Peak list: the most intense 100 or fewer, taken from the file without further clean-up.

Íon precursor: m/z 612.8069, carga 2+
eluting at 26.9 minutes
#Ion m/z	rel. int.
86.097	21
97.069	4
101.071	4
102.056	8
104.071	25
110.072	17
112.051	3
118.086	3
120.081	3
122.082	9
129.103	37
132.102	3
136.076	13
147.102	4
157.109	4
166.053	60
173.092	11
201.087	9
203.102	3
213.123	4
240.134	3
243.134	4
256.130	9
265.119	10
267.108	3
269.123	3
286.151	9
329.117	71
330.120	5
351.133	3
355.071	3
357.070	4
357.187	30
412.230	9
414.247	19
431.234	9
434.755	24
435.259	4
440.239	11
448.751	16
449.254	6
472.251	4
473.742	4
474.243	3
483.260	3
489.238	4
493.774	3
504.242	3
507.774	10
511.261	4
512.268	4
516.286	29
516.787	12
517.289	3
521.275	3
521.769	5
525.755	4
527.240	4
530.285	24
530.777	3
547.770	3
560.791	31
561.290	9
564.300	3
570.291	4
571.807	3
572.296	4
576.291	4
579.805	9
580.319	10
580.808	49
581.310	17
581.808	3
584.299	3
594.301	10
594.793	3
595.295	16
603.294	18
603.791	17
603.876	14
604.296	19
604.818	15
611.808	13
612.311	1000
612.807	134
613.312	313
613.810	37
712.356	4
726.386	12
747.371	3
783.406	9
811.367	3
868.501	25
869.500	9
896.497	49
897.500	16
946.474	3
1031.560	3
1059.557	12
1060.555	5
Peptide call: REKPSQGIYM(ox)
Reliability: 99%
Mods: oxidation on M10
Formula: C52H85N15O17S
Monoisotopic mass: 1223.5969 Da
Intensity explained: 26%
Species: Homo sapiens
Order taken from the database: R1-E2, P4-Q6
Assignments:
86.10,immonium L/I
101.07,immonium Q
102.06,immonium E
136.08,immonium Y
166.05,y1
265.12,y2-CH4SO
269.12,b2-NH3
286.15,b2
329.12,y2
330.12,y2 iso1
414.25,b3
440.24,b8-NH3²⁺
448.75,b8²⁺
449.25,b8²⁺ iso1
521.28,b9-H2O²⁺
521.77,b9-NH3²⁺
525.76,y9-H2O²⁺
530.29,b9²⁺
580.32,b5-H2O
580.81,p-CH4SO²⁺
581.31,p-CH4SO²⁺ iso1
581.81,p-CH4SO²⁺ iso2
604.30,p-NH3²⁺
612.81,p²⁺
726.39,b6
747.37,y7-CH4SO
783.41,b7
811.37,y7
868.50,a8
869.50,a8 iso1
896.50,b8
897.50,b8 iso1
1031.56,a9
1059.56,b9
1060.56,b9 iso1

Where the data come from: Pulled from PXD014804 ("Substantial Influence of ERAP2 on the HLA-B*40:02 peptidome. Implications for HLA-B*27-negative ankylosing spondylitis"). Taxon: Homo sapiens. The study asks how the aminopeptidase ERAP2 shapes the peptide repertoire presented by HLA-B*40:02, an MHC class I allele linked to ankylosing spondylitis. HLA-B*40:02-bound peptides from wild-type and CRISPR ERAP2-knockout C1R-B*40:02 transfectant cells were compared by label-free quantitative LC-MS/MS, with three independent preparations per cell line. Conditions of this sample: strain: HMy2.C1R transfected with HLA-B*40:02; material: B lymphoblastoid cells; extract: HLA class I-bound peptides (W6/32 immunoaffinity, acid elution). The analysis was done without digesting the sample with a protease. Instrument: Q Exactive (fragmentation by HCD).